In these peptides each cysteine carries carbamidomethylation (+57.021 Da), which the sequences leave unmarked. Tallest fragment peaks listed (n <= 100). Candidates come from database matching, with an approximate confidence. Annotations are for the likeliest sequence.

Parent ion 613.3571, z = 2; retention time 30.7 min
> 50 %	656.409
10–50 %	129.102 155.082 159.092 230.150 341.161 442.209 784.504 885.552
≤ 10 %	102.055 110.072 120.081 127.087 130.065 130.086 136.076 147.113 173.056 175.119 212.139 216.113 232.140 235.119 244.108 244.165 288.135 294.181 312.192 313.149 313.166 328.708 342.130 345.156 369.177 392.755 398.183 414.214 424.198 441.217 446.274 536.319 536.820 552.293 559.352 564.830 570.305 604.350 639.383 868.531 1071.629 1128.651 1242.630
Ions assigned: a(2) at 127.087 | b(2) at 155.082 | W immonium at 159.092 | y(1) at 175.119 | internal-TK-H2O at 212.139 | internal-GW-CO at 216.113 | internal-TK at 230.150 | y(2) at 232.140 | internal-GW at 244.108 | internal-WT at 288.135 | internal-PIT-H2O at 294.181 | internal-PIT at 312.192 | a(3) at 313.166 | y(6)++ at 328.708 | b(3) at 341.161 | internal-GWT at 345.156 | y(7)++ at 392.755 | a(4) at 414.214 | b(4)-H2O at 424.198 | b(4) at 442.209 | y(4) at 446.274 | y(9)++ at 536.319 | y(9)++ M+1 at 536.820 | b(5)-H2O at 552.293 | y(5) at 559.352 | y(10)++ at 564.830 | b(5) at 570.305 | prec-H2O++ at 604.350 | y(6)-NH3 at 639.383 | y(6) at 656.409 | y(7) at 784.504 | y(8)-NH3 at 868.531 | y(8) at 885.552 | y(9) at 1071.629 | y(10) at 1128.651
Best hit: PGWTKPITIGR, probability 99%
Modified residues: none | Chemical formula: C57H92N16O14 | Theoretical neutral mass: 1224.6979 Da | Bond coverage: 9 of 10 | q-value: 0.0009 | Precursor neutral mass: 1224.700 Da

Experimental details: This sample is of Mus musculus origin. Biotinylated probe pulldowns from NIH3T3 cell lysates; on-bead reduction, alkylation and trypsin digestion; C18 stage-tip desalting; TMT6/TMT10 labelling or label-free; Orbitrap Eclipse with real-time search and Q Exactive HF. Sample conditions: strain: NIH3T3; material: cell lysate; extract: biotinylated 20(S)-hydroxycholesterol probe pulldown. Digestion enzyme: trypsin. MS/MS fragmentation: HCD.